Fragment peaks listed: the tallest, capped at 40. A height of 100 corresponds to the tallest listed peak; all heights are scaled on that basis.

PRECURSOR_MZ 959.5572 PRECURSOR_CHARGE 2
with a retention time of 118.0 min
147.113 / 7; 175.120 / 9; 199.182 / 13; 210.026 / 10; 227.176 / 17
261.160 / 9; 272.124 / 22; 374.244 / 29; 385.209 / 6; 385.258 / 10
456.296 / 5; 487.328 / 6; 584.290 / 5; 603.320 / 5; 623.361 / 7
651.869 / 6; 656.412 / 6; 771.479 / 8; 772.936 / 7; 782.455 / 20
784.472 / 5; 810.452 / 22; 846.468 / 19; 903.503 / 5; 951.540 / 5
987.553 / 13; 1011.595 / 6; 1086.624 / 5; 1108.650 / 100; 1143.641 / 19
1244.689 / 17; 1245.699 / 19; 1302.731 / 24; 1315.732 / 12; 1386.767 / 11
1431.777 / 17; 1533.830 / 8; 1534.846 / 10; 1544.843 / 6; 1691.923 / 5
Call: IIFLEGHPNLQTVAPLR
Conf.: strong
PTMs: none
Calculated mass: 1917.0836 Da
Intensity explained: 75%
Cleavages seen: 12 of 16
Stretches of unproven order: N9-L10, T12-V13, P15-L16
Identified fragments: 175.120 (y1); 385.258 (y3); 456.296 (y4); 656.412 (y6); 784.472 (y7); 1011.595 (y9); 1108.650 (y10); 1245.699 (y11); 623.361 (y11^2+); 1302.731 (y12); 651.869 (y12^2+); 1431.777 (y13); 1544.843 (y14); 772.936 (y14^2+); 1691.923 (y15); 846.468 (y15^2+); 227.176 (b2); 374.244 (b3); 487.328 (b4); 810.452 (b7); 1533.830 (b14); 1244.689 (b11-18); 199.182 (a2); 782.455 (a7); 261.160 (int IF); 1534.846 (b14 iso1)

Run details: enzyme=trypsin. Source instrument: Q Exactive.